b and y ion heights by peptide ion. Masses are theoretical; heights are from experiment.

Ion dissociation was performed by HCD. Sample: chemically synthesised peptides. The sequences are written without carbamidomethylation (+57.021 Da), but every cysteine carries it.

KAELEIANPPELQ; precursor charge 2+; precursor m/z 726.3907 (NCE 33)
147.08 57 y1
200.14 2 b2
260.16 33 y2
329.18 3 b3
378.22 1 b7^2
435.24 3 b8^2
442.27 5 b4
483.77 3 b9^2
486.26 16 y4
571.31 11 b5
583.31 100 y5
684.39 11 b6
697.35 3 y6
755.43 14 b7
869.47 35 b8
966.53 4 b9
1192.62 7 b11
1305.70 3 b12

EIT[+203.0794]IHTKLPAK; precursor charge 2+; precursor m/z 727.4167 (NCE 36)
147.11 40 y1
218.15 12 y2
243.13 37 b2
315.20 100 y3
397.75 25 y7^2
428.29 25 y4
556.38 11 y5
657.43 59 y6
794.49 81 y7

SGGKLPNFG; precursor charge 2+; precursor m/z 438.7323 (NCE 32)
145.06 42 b2
202.08 5 b3
223.11 61 y2
270.66 8 b6^2
327.68 11 b7^2
330.18 33 b4
434.20 39 y4
443.26 97 b5
540.31 13 b6
547.29 5 y5
654.36 100 b7
732.40 12 y7
789.43 8 y8

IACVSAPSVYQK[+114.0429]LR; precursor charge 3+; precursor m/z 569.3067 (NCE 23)
175.12 8 y1
185.13 38 b2
288.20 14 y2
329.70 3 y4^2
345.16 33 b3
411.24 30 y5^2
444.23 10 b4
460.77 5 y6^2
504.29 2 y7^2
530.34 25 y3
531.26 3 b5
552.81 86 y8^2
588.33 23 y9^2
602.30 16 b6
631.85 59 y10^2
658.40 39 y4
681.38 51 y11^2
709.86 2 b12^2
761.40 100 y12^2
786.38 8 b8
796.91 44 y13^2
821.46 53 y5
885.45 9 b9
920.53 6 y6
1007.56 7 y7
1048.51 1 b10
1104.62 32 y8
1175.65 3 y9
1262.69 9 y10

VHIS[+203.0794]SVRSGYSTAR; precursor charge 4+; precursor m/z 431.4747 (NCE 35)
175.12 35 y1
237.13 100 b2
246.16 6 y2
347.20 8 y3
350.22 14 b3
434.24 9 y4
449.23 3 y8^2
498.76 5 y9^2
542.28 17 y10^2
597.30 3 y5
654.32 12 y6
741.35 28 y7

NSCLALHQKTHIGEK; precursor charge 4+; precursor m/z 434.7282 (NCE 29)
147.11 48 y1
202.08 27 b2
292.16 8 y5^2
333.18 31 y3
342.69 10 y6^2
359.86 28 y9^3
397.56 32 y10^3
421.24 93 y11^3
446.26 20 y4
458.93 89 y12^3
470.76 7 y8^2
512.28 52 y13^3
539.29 68 y9^2
541.29 34 y14^3
583.32 15 y5
595.84 45 y10^2
631.35 100 y11^2
684.37 21 y6
687.90 69 y12^2
812.46 10 y7
940.52 10 y8

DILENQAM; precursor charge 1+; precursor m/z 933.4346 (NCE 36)
150.06 18 y1
221.10 4 y2
229.12 100 b2
342.20 57 b3
349.15 6 y3
463.20 7 y4
471.24 24 b4
585.29 13 b5
713.35 16 b6
784.38 5 b7

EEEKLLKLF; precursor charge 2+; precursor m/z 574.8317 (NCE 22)
166.09 21 y1
259.09 15 b2
279.17 61 y2
381.27 3 y6^2
388.14 7 b3
407.27 21 y3
435.75 6 b7^2
445.79 26 y7^2
492.29 100 b8^2
510.31 14 y8^2
516.23 5 b4
520.35 13 y4
629.31 11 b5
633.43 14 y5
742.40 20 b6
761.53 9 y6
870.49 27 b7
890.57 12 y7
983.58 7 b8

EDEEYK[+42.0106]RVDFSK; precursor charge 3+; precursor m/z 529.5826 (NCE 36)
147.11 64 y1
234.14 60 y2
245.08 22 b2
376.21 29 y6^2
381.21 67 y3
461.26 53 y7^2
496.24 17 y4
542.79 100 y8^2
595.31 12 y5
607.31 43 y9^2
671.84 25 y10^2
729.35 12 y11^2
751.41 15 y6
921.52 13 y7
1084.58 9 y8
1091.50 5 b8

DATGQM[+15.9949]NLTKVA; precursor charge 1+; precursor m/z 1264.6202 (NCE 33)
187.07 10 b2
288.12 34 b3
317.22 42 y3
345.14 13 b4
418.27 35 y4
473.20 79 b5
531.35 21 y5
620.23 61 b6
645.39 45 y6
734.28 55 b7
792.43 24 y7
847.36 100 b8
920.49 6 y8
948.41 34 b9
977.51 23 y9
1076.50 31 b10
1078.56 11 y10
1149.59 18 y11
1175.57 76 b11

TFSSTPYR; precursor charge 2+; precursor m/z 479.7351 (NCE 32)
175.12 5 y1
249.12 12 b2
336.16 1 b3
435.24 12 y3
536.28 6 y4
623.31 16 y5
710.35 100 y6
857.42 4 y7

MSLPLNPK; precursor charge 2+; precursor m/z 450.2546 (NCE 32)
147.11 5 y1
219.08 23 b2
244.17 23 y2
284.68 18 y5^2
332.16 2 b3
341.22 3 y6^2
358.21 16 y3
471.29 6 y4
568.35 100 y5
681.43 18 y6
768.46 33 y7

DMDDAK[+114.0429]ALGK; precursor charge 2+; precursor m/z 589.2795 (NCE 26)
147.11 12 y1
204.13 37 y2
247.07 29 b2
317.22 15 y3
362.10 16 b3
388.26 28 y4
466.25 19 y8^2
477.13 11 b4
531.77 22 y9^2
548.17 7 b5
630.39 24 y5
701.43 37 y6
790.30 10 b6
816.46 35 y7
861.34 7 b7
931.48 100 y8
974.42 23 b8